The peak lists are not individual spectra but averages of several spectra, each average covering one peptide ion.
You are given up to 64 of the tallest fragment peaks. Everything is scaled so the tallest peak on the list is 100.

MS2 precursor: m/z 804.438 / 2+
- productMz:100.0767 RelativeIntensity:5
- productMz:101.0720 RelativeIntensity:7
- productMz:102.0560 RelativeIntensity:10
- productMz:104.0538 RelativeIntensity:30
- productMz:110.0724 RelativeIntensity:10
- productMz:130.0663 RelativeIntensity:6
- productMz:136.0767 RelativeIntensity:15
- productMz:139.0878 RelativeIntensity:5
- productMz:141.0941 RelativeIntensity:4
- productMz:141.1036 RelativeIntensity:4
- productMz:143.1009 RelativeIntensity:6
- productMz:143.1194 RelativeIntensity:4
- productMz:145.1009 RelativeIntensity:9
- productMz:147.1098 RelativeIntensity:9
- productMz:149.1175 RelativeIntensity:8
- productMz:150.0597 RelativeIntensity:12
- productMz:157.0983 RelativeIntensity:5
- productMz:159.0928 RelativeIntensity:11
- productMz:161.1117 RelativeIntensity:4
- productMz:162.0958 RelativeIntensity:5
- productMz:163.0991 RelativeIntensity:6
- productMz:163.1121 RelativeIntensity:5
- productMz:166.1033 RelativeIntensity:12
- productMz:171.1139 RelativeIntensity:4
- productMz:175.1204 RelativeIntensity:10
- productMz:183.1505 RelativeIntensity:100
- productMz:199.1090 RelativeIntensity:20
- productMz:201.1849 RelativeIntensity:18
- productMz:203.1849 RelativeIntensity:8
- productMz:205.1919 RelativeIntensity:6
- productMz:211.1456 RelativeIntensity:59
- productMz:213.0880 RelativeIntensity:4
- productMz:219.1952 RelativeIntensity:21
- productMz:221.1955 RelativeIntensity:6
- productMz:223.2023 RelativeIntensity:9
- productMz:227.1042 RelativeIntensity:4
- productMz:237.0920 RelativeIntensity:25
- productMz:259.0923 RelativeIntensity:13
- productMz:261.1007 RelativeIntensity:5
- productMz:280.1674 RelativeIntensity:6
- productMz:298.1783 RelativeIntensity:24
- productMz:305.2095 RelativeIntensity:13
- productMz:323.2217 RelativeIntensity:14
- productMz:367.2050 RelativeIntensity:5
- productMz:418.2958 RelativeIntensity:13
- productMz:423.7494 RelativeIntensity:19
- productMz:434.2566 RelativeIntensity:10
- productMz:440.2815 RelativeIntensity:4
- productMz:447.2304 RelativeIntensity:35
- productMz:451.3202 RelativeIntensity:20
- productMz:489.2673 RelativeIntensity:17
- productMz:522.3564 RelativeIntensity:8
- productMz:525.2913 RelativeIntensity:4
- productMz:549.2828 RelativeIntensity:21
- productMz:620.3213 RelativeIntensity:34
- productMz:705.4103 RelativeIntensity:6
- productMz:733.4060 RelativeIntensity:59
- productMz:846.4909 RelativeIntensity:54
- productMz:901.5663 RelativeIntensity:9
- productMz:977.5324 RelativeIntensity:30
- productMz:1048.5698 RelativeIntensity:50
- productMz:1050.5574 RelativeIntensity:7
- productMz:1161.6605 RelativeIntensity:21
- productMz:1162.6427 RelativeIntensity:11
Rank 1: (+304.21)-EDAIIMALPISM, 0.99
Modified residues: an iTRAQ 8-plex tag on the N-terminus | Molecular formula: C64[13C]7H122N15[15N]O21S2 | Explained intensity: 44% | Backbone bonds with an ion: 10 of 11 | Protein: [Ribosomal protein bS18]-alanine N-acetyltransferase (rimI, P0A944) | Residues: 137-148 | Stretches of unproven order: P9-I10
Fragment annotation:
- productMz:100.0767 RelativeIntensity:5 ann:?
- productMz:101.0720 RelativeIntensity:7 ann:?
- productMz:102.0560 RelativeIntensity:10 ann:E immonium
- productMz:104.0538 RelativeIntensity:30 ann:M immonium
- productMz:110.0724 RelativeIntensity:10 ann:?
- productMz:130.0663 RelativeIntensity:6 ann:?
- productMz:136.0767 RelativeIntensity:15 ann:?
- productMz:139.0878 RelativeIntensity:5 ann:?
- productMz:141.0941 RelativeIntensity:4 ann:?
- productMz:141.1036 RelativeIntensity:4 ann:?
- productMz:143.1009 RelativeIntensity:6 ann:?
- productMz:143.1194 RelativeIntensity:4 ann:?
- productMz:145.1009 RelativeIntensity:9 ann:?
- productMz:147.1098 RelativeIntensity:9 ann:?
- productMz:149.1175 RelativeIntensity:8 ann:?
- productMz:150.0597 RelativeIntensity:12 ann:y1
- productMz:157.0983 RelativeIntensity:5 ann:?
- productMz:159.0928 RelativeIntensity:11 ann:?
- productMz:161.1117 RelativeIntensity:4 ann:?
- productMz:162.0958 RelativeIntensity:5 ann:?
- productMz:163.0991 RelativeIntensity:6 ann:?
- productMz:163.1121 RelativeIntensity:5 ann:?
- productMz:166.1033 RelativeIntensity:12 ann:?
- productMz:171.1139 RelativeIntensity:4 ann:?
- productMz:175.1204 RelativeIntensity:10 ann:?
- productMz:183.1505 RelativeIntensity:100 ann:?
- productMz:199.1090 RelativeIntensity:20 ann:?
- productMz:201.1849 RelativeIntensity:18 ann:?
- productMz:203.1849 RelativeIntensity:8 ann:?
- productMz:205.1919 RelativeIntensity:6 ann:?
- productMz:211.1456 RelativeIntensity:59 ann:?
- productMz:213.0880 RelativeIntensity:4 ann:?
- productMz:219.1952 RelativeIntensity:21 ann:?
- productMz:221.1955 RelativeIntensity:6 ann:?
- productMz:223.2023 RelativeIntensity:9 ann:?
- productMz:227.1042 RelativeIntensity:4 ann:?
- productMz:237.0920 RelativeIntensity:25 ann:y2
- productMz:259.0923 RelativeIntensity:13 ann:?
- productMz:261.1007 RelativeIntensity:5 ann:?
- productMz:280.1674 RelativeIntensity:6 ann:int(PIS-H2O)
- productMz:298.1783 RelativeIntensity:24 ann:int(PIS)
- productMz:305.2095 RelativeIntensity:13 ann:intact tag
- productMz:323.2217 RelativeIntensity:14 ann:?
- productMz:367.2050 RelativeIntensity:5 ann:?
- productMz:418.2958 RelativeIntensity:13 ann:?
- productMz:423.7494 RelativeIntensity:19 ann:?
- productMz:434.2566 RelativeIntensity:10 ann:b1
- productMz:440.2815 RelativeIntensity:4 ann:?
- productMz:447.2304 RelativeIntensity:35 ann:y4
- productMz:451.3202 RelativeIntensity:20 ann:?
- productMz:489.2673 RelativeIntensity:17 ann:?
- productMz:522.3564 RelativeIntensity:8 ann:?
- productMz:525.2913 RelativeIntensity:4 ann:?
- productMz:549.2828 RelativeIntensity:21 ann:b2
- productMz:620.3213 RelativeIntensity:34 ann:b3
- productMz:705.4103 RelativeIntensity:6 ann:a4
- productMz:733.4060 RelativeIntensity:59 ann:b4
- productMz:846.4909 RelativeIntensity:54 ann:b5
- productMz:901.5663 RelativeIntensity:9 ann:?
- productMz:977.5324 RelativeIntensity:30 ann:b6
- productMz:1048.5698 RelativeIntensity:50 ann:b7
- productMz:1050.5574 RelativeIntensity:7 ann:?
- productMz:1161.6605 RelativeIntensity:21 ann:b8
- productMz:1162.6427 RelativeIntensity:11 ann:?

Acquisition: Material from Escherichia coli was analysed. MS/MS fragmentation: HCD.